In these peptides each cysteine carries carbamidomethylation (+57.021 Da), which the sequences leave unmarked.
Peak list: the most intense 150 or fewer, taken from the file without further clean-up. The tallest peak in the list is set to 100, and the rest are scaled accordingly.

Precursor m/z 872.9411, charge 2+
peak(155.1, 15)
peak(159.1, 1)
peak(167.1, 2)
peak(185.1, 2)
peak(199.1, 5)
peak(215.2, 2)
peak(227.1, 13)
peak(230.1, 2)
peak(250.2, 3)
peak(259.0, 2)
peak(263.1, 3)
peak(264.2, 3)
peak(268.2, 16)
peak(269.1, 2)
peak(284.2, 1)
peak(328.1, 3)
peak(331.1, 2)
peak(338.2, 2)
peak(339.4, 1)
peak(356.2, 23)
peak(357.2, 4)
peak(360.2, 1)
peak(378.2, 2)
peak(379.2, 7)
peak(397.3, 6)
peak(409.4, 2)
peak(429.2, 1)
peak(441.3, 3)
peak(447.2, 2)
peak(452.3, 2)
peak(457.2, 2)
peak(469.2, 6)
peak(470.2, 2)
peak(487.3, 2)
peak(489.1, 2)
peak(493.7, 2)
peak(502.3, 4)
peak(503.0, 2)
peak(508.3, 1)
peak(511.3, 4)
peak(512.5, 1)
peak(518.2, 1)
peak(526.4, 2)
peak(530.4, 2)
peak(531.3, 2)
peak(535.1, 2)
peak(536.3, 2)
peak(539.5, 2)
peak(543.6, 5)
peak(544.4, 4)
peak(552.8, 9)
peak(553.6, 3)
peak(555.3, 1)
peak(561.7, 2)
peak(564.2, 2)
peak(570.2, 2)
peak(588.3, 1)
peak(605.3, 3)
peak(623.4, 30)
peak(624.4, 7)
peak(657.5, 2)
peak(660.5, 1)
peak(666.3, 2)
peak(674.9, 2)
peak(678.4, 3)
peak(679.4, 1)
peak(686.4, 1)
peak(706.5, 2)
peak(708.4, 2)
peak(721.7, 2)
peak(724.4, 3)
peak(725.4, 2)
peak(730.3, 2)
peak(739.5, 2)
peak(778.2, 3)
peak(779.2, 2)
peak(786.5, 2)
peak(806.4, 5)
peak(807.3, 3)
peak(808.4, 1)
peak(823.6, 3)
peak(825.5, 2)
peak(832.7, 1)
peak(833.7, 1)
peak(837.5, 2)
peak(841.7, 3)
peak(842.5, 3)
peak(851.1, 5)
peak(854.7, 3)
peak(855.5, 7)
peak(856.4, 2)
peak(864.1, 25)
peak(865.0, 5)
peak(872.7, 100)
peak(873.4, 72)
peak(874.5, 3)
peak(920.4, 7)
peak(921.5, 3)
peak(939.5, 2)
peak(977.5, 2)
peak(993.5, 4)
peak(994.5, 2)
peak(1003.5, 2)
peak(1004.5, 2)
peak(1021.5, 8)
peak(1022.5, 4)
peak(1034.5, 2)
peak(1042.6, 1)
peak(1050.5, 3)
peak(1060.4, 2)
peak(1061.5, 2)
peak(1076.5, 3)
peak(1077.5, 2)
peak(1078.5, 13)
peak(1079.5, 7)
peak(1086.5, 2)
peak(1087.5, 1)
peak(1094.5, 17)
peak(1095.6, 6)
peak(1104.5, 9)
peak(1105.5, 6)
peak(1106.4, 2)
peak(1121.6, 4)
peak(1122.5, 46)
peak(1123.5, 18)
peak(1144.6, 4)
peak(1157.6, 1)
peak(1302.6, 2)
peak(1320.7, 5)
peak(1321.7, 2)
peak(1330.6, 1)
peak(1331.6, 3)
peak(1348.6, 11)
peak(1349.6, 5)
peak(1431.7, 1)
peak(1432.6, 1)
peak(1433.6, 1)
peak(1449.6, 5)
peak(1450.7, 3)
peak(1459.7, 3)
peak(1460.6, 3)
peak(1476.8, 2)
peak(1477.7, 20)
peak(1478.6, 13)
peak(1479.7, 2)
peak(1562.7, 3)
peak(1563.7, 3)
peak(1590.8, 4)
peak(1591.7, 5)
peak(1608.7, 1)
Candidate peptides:
1. R[+10.0083]PNWNQNTTPEELK[+8.0142] 99%
Modifications: a heavy SILAC label on R1 and a heavy SILAC label on K14 | Precursor mass error: +1.0 ppm | Matched intensity: 42% | Protein match: Large subunit GTPase 1 homolog (LSG1, Q9H089) | Location: 116-129 | Protein's organism: Homo sapiens | Precursor neutral mass: 1743.868 Da
Peak annotations: y1 155.1; imm W 159.1; y2-H2O 250.2; b2 264.2; y2 268.2; b3-H2O 360.2; b3 378.2; y3-H2O 379.2; y3 397.3; y4-H2O 508.3; y4 526.4; a4 536.3; b4 564.2; y5-H2O 605.3; y5 623.4; y5 isotope 624.4; b5 678.4; b5 isotope 679.4; y6-H2O 706.5; y6 724.4; y6 isotope 725.4; b6 806.4; b6 isotope 807.3; y7 825.5; parent-H2O 2+ 864.1; b7 920.4; y8 939.5; a8 993.5; b8-H2O 1003.5; b8 1021.5; b8 isotope 1022.5; y9-NH3 1050.5; a9 1094.5; b9-H2O 1104.5; b9 1122.5; b9 isotope 1123.5; a11 1320.7; b11-H2O 1330.6; b11-NH3 1331.6; b11 1348.6; a12 1449.6; b12-H2O 1459.7; b12-NH3 1460.6; b12 1477.7; b12 isotope 1478.6; a13 1562.7; b13 1590.8; b13 isotope 1591.7

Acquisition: In terms of species, the sample is from Homo sapiens. Acquisition instrument: Orbitrap Fusion. The fragment scans are low resolution (about ±0.5 m/z).